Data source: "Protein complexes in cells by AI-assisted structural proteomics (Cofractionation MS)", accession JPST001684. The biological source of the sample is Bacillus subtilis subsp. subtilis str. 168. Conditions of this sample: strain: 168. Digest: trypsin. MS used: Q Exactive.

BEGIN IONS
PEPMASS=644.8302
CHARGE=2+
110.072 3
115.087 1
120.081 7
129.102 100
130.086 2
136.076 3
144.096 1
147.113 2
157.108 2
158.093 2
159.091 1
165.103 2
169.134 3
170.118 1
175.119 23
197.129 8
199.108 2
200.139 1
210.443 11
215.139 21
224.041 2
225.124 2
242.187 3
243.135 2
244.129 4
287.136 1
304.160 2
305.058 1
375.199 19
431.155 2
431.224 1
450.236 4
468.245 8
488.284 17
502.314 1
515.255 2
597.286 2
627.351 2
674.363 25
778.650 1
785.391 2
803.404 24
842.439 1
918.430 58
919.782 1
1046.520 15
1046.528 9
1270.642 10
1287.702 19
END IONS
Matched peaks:
175.119,y1 +R
304.160,y2 +E
375.199,y3 +A
488.284,y4 +L
674.363,y5 +W
803.404,y6 +E
918.430,y7 +D
1046.528,y8 +K
243.135,b2 +EL
157.108,y1-H2O
158.093,y1-NH3
287.136,y2-NH3
785.391,y6-H2O
515.255,y8-NH3 2+
225.124,b2-H2O
468.245,b4-H2O
597.286,b5-H2O
215.139,a2
242.187,int. LK
244.129,int. KD
431.155,int. DEW
159.091,Imm-W
Candidates: {"ELKDEWLAER": 0.99}
Mods: none | Backbone bonds with an ion: 8 of 9 | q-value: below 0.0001 | From protein: 3D-(3,5/4)-trihydroxycyclohexane-1,2-dione hydrolase (iolD, P42415) | Protein's organism: Bacillus subtilis | Measured neutral mass: 1287.646 Da | Order taken from the database: E1-L2